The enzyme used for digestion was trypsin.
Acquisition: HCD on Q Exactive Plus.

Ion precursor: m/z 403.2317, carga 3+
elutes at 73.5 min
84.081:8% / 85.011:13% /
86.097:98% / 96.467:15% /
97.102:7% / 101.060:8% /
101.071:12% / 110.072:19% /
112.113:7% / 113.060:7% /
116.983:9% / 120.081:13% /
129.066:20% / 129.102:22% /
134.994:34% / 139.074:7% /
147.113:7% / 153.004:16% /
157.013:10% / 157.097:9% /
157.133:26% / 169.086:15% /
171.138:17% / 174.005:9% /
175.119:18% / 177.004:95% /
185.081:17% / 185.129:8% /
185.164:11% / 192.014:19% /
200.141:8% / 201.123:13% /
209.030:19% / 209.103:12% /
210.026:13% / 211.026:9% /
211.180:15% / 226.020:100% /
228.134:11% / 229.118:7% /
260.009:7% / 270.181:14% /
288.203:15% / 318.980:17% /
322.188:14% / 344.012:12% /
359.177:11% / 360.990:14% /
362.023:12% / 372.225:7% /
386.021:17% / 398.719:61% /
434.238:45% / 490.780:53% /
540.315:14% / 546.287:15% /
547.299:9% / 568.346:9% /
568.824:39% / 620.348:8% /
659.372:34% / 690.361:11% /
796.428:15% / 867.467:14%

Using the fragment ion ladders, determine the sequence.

In neutral form, the 3+ precursor at m/z 403.2317 has a mass of 1206.673 Da.

The y ladder begins at 19.018 (water plus a proton) and is read from the C-terminus:
y1 175.119: +156.101 = R
y2 288.203: +113.084 = L/I
y4 546.287: +258.084 = possibly E + E
y5 659.372: +113.085 = L/I
y6 796.428: +137.056 = H
y7 867.467: +71.039 = A
Between the last y ion and the whole peptide (MH+): 340.21 = a stretch that the mass alone does not identify

Beginning at a proton (1.007), read the b ions from the N-terminus:
b(n) 129.066: +128.059 = a mass that would fit Q, or A + G
b(n) 228.134: +99.068 = V

The complement of y 867.467 lies 113.09 from b 228.134: L/I

That gives <128.059>VLAHL<258.084>LR; these steps do not settle the rest. Mass does not tell L from I, so L stands for either.

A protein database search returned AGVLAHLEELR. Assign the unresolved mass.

128.059 Da is AG, whose residues add up to 128.059.
258.084 Da is EE, whose residues add up to 258.085.
Total: 1206.672 Da calculated, 1206.673 Da from the precursor.

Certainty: confident
Annotated peaks: 86.097 = L/I immonium | 101.071 = a2 | 110.072 = H immonium | 129.066 = b2 | 175.119 = y1 | 200.141 = a3 | 228.134 = b3 | 270.181 = internal GVL | 288.203 = y2 | 322.188 = internal LAH | 398.719 = y6++ | 434.238 = y7++ | 490.780 = y8++ | 540.315 = y9++ | 546.287 = y4 | 568.824 = y10++ | 659.372 = y5 | 796.428 = y6 | 867.467 = y7